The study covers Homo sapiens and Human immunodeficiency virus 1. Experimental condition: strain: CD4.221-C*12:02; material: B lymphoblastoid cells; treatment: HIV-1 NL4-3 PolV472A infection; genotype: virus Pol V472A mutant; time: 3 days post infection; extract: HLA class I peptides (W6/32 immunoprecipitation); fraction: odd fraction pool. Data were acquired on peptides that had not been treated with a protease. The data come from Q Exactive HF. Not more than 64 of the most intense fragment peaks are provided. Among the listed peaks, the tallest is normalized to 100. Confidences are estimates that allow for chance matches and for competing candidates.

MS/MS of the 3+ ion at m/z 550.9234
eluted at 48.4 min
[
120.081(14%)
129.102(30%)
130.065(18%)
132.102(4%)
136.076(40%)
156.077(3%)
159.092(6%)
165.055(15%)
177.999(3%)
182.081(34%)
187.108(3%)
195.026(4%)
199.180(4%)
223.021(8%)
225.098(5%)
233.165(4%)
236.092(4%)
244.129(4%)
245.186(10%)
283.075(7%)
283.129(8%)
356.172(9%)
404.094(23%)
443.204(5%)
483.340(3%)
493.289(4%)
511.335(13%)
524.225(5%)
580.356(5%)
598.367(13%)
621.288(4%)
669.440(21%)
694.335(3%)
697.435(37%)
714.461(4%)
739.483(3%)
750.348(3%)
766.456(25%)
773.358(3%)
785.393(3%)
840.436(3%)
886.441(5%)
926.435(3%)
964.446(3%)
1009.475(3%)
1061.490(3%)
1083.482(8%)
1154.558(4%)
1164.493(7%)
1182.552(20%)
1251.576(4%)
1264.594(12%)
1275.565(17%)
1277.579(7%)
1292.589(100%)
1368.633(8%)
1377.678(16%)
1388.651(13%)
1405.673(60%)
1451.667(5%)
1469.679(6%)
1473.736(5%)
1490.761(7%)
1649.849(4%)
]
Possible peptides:
1. FAHSPEEREVWTY	near certain
Mass error: +0.6 ppm
Intensity explained: 24%
Bonds covered: 6 of 12
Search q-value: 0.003
Protein match: Zinc finger CCCH domain-containing protein 7A (ZC3H7A, Q8IWR0)
Observed mass: 1649.748 Da
Stretches of unproven order: F1-H3, P5-E9
Assignments: immonium F at 120.081, immonium Y at 136.076, immonium W at 159.092, y1 at 182.081, y2 at 283.129, b3 at 356.172, b4 at 443.204, y7-H2O at 964.446, b9 at 1083.482, a10 at 1154.558, b10 at 1182.552, y10-H2O at 1277.579, b11 at 1368.633, b12-H2O at 1451.667, b12 at 1469.679